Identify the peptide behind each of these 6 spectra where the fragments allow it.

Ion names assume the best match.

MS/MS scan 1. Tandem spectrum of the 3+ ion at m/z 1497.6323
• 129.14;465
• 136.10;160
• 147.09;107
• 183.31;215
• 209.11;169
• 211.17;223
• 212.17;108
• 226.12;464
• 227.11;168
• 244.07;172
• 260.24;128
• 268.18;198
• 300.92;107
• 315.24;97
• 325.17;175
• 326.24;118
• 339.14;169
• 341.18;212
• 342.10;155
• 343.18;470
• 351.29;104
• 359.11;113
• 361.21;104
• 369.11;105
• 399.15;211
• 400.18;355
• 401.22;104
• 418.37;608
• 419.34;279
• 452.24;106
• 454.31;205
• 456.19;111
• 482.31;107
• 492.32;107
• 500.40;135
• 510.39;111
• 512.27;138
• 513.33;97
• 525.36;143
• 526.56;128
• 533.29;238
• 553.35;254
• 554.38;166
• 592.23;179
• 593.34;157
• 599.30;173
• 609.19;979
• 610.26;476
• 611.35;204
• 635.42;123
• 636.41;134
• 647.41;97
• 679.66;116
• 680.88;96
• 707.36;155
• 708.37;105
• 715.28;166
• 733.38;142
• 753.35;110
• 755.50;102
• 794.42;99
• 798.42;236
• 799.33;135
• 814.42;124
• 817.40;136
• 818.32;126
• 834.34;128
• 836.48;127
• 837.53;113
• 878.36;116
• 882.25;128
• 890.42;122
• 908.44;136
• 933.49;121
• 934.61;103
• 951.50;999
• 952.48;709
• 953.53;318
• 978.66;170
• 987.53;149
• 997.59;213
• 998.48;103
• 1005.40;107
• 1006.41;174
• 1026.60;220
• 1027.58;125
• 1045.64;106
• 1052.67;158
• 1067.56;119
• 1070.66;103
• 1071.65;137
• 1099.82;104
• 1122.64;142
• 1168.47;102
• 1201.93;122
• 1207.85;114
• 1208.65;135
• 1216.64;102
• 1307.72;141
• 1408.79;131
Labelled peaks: none made
Peptide matches: no confident match

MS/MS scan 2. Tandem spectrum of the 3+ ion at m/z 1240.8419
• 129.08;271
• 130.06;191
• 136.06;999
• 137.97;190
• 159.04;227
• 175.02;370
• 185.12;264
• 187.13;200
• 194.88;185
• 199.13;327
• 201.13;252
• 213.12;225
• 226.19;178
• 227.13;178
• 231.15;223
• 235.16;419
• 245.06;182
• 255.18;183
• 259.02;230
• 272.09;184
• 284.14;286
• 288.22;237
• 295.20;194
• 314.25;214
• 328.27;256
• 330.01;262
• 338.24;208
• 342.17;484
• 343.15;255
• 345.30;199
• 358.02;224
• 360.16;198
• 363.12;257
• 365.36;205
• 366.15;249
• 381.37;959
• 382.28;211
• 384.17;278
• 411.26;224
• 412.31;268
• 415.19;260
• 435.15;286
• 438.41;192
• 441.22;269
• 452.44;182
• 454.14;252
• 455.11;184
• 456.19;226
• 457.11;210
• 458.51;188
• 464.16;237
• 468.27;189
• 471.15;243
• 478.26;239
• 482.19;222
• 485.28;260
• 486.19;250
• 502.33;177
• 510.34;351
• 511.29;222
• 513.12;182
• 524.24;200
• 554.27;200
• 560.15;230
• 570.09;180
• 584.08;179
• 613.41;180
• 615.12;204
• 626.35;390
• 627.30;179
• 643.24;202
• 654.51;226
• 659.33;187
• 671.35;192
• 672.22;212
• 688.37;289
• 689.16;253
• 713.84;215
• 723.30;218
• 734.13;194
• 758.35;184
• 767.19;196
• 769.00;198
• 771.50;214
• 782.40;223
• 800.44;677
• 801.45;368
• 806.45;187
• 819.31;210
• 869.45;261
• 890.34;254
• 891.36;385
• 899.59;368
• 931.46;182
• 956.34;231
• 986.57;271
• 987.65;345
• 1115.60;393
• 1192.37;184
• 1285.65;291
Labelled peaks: none made
Peptide matches: no reliable match

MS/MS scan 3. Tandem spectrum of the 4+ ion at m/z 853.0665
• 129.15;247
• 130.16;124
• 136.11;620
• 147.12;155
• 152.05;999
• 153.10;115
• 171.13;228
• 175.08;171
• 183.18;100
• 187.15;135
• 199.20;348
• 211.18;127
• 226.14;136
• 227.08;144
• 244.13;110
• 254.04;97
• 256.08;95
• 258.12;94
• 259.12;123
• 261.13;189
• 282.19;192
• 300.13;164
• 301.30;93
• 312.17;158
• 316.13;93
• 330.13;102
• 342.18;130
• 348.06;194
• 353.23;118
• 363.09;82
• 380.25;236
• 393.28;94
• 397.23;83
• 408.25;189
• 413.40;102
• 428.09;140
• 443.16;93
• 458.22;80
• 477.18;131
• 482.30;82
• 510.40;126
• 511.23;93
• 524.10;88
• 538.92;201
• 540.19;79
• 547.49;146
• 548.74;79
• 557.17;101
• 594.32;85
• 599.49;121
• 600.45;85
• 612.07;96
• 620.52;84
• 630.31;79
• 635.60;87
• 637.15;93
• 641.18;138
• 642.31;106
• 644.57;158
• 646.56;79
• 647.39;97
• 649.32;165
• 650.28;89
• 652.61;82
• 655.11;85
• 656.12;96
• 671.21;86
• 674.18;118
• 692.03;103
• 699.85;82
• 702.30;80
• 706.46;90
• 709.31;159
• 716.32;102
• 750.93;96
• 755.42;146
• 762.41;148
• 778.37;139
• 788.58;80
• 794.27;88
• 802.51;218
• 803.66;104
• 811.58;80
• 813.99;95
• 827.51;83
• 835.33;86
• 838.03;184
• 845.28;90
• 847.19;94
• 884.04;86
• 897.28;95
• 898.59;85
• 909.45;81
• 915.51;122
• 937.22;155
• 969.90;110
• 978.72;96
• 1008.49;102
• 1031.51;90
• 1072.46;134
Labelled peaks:
y1-18	129.15
y1	147.12
a2	171.13
b2	199.20
y2-17	244.13
y2	261.13
b3-18	282.19
b3	300.13
b4	397.23
y8^2	458.22
y4	477.18
y6	649.32
y6 M+1	650.28
y7	778.37
y15^2	838.03
y8	915.51
Peptide matches:
#1 TPTPLMANDS[+79.9663]TETS[+79.9663]EAGEEEEDHEGDSENK 0.30
#2 TPTPLMANDST[+79.9663]ETS[+79.9663]EAGEEEEDHEGDSENK 0.20
#3 TPTPLMANDSTET[+79.9663]S[+79.9663]EAGEEEEDHEGDSENK 0.10
#4 TPTPLMANDS[+79.9663]TET[+79.9663]SEAGEEEEDHEGDSENK 0.10

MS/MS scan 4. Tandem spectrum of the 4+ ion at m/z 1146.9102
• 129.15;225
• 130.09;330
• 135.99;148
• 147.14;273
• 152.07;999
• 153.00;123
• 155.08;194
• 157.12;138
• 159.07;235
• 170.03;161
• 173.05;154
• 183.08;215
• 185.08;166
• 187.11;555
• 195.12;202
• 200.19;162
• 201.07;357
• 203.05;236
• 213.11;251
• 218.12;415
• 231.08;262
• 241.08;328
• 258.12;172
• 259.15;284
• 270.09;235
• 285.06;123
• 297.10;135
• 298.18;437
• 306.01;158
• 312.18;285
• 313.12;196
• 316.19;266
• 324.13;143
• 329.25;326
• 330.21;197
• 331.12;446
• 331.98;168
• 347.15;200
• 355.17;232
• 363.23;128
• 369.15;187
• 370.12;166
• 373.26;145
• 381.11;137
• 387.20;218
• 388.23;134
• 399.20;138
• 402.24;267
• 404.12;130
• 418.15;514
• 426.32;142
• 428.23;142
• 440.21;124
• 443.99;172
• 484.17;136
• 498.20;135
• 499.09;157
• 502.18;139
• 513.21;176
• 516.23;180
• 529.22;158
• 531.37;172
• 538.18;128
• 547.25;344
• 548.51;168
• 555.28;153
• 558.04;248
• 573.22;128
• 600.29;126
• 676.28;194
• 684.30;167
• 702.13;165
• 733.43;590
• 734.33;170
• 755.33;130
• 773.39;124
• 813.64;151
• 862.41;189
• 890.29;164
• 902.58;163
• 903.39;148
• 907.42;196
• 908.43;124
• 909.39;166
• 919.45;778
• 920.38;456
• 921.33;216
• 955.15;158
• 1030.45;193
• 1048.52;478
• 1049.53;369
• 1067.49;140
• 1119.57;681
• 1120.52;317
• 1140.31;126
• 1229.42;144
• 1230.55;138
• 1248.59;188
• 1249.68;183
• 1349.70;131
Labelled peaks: none made
Peptide matches: no confident match

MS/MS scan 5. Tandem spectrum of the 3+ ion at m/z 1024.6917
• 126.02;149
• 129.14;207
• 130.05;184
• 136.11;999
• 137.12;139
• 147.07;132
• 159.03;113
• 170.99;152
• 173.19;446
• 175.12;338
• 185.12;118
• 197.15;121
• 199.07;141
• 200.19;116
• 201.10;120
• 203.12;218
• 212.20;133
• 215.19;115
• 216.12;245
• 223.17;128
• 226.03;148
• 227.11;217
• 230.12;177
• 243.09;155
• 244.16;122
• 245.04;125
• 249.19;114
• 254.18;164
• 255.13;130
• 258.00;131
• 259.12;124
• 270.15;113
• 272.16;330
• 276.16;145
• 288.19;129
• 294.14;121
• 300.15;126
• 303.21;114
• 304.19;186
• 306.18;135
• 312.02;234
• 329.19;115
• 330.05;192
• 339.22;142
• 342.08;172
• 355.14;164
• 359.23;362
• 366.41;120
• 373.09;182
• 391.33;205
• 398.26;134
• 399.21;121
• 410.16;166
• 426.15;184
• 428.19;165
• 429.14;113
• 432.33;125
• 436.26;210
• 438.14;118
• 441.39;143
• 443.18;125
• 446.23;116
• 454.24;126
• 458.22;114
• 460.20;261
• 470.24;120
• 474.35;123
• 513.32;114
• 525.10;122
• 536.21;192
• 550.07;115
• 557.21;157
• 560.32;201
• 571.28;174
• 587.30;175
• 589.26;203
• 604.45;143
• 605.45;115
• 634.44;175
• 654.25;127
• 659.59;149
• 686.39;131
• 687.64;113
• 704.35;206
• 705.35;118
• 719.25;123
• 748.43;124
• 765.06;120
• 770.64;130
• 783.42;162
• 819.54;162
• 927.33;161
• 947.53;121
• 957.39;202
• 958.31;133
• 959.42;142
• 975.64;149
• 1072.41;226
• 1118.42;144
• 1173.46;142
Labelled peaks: none made
Peptide matches: unassigned

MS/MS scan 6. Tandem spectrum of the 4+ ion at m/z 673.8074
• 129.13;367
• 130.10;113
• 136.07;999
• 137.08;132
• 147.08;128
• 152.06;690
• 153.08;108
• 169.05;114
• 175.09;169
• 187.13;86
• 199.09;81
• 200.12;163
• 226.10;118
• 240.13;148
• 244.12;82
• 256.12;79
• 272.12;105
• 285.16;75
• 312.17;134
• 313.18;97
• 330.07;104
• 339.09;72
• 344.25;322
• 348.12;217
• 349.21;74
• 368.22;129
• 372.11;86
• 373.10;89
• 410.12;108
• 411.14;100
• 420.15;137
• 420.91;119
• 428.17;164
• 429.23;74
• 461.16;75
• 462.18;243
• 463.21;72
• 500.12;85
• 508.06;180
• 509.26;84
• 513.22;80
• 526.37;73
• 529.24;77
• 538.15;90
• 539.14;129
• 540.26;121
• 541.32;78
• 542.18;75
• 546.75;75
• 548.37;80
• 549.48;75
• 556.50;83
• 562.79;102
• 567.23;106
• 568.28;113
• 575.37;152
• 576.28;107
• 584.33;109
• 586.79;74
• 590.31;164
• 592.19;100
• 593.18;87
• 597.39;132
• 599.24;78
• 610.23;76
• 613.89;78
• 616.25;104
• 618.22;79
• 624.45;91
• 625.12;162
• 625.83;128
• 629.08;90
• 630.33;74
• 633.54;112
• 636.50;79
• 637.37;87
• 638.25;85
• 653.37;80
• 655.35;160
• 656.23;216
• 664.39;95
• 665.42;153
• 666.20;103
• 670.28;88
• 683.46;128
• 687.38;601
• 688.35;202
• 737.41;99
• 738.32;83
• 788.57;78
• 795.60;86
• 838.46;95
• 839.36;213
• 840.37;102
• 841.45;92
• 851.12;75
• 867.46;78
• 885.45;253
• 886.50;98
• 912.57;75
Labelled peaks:
y1	175.09
b2	200.12
y6^2	344.25
b4	368.22
y4	462.18
y4 M+1	463.21
b6	567.23
y5	590.31
b7-17	637.37
y6-17	670.28
y6	687.38
y6 M+1	688.35
y8-18	867.46
y8	885.45
y8 M+1	886.50
b9	912.57
Peptide matches:
#1 AKPAAQSEEETATSPAAS[+79.9663]PTPQSAER 0.60
#2 AKPAAQSEEETATS[+79.9663]PAASPTPQSAER 0.15
#3 AKPAAQSEEET[+79.9663]ATSPAASPTPQSAER 0.15
#4 AKPAAQS[+79.9663]EEETATSPAASPTPQSAER 0.05

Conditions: Derived from Mus musculus. The mass spectrometer was Orbitrap Fusion Lumos. The fragment scans are low resolution (about ±0.5 m/z).